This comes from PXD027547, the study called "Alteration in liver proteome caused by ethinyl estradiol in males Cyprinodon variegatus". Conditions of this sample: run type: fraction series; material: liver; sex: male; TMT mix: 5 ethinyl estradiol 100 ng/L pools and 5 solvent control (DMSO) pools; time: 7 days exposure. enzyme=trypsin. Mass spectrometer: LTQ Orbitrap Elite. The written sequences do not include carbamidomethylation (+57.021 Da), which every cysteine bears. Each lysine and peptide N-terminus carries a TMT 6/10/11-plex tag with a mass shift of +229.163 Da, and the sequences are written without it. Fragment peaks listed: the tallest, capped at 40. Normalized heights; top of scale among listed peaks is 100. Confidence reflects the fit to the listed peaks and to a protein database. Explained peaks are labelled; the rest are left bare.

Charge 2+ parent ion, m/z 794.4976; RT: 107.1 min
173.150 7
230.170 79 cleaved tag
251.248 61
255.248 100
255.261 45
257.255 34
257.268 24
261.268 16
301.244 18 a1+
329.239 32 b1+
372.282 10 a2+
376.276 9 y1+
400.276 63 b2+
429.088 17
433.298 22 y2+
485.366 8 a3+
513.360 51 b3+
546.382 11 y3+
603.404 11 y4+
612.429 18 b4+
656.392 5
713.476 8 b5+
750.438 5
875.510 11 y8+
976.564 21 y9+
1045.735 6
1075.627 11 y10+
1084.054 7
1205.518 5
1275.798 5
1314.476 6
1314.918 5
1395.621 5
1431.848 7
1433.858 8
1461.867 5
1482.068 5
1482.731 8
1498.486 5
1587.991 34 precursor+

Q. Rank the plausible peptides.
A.
* VAIVTGGGTGIGK 99%

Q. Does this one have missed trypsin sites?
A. None were missed.

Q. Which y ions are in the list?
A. y1, y2, y3, y4, y8, y9 and y10.

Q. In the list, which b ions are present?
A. b1, b2, b3, b4 and b5.

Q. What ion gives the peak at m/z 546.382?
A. m/z 546.382 is assigned as y3+, that is, the last 3 residues (IGK), charge 1+.